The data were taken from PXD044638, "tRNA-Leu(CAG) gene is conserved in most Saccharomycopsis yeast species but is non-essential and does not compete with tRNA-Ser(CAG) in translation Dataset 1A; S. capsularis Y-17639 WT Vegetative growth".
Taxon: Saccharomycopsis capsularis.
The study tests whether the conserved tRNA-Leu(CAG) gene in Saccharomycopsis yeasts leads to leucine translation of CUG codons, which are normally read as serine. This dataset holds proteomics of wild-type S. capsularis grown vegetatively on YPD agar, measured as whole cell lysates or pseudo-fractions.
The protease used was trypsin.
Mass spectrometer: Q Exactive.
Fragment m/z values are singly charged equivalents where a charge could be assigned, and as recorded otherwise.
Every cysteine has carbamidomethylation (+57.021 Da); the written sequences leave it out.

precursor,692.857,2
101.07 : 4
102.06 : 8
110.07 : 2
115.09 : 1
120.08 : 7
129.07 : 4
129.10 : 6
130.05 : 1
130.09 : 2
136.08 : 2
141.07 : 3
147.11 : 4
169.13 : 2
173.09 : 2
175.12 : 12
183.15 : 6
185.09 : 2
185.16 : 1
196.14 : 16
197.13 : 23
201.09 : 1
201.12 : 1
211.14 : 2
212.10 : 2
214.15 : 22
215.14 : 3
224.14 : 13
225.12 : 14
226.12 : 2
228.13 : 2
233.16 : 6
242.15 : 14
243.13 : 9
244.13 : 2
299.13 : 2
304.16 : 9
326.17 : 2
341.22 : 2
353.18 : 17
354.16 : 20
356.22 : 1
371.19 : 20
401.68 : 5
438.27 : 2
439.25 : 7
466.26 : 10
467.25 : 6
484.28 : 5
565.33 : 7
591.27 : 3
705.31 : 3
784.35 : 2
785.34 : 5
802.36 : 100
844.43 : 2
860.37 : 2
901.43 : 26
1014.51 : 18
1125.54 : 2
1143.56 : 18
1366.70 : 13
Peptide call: QLEIVPNSAEER
Assignment confidence: 99%
Molecular formula: C58H97N17O22
Monoisotopic mass: 1383.6994 Da
Bonds covered: 8 of 11
Source protein: Alpha-S1-casein (CSN1S1, P02662)
Location: 123-134
Precursor neutral mass: 1383.699 Da
Peptide ends: one end was not made by the enzyme
Ions assigned: 175.12 y1 | 304.16 y2 | 591.27 y5 | 705.31 y6 | 802.36 y7 | 401.68 y7^2+ | 901.43 y8 | 1014.51 y9 | 1143.56 y10 | 242.15 b2 | 371.19 b3 | 484.28 b4 | 784.35 y7-H2O | 785.34 y7-NH3 | 1125.54 y10-H2O | 224.14 b2-H2O | 225.12 b2-NH3 | 353.18 b3-H2O | 354.16 b3-NH3 | 466.26 b4-H2O | 467.25 b4-NH3 | 565.33 b5-H2O | 101.07 a1 | 214.15 a2 | 169.13 int. VP-CO | 173.09 int. AE-CO | 197.13 int. VP | 201.09 int. AE | 212.10 int. PN | 215.14 int. LE-CO | 243.13 int. LE | 299.13 int. PNS | 356.22 int. LEI | 439.25 int. EIVP | 102.06 Imm-E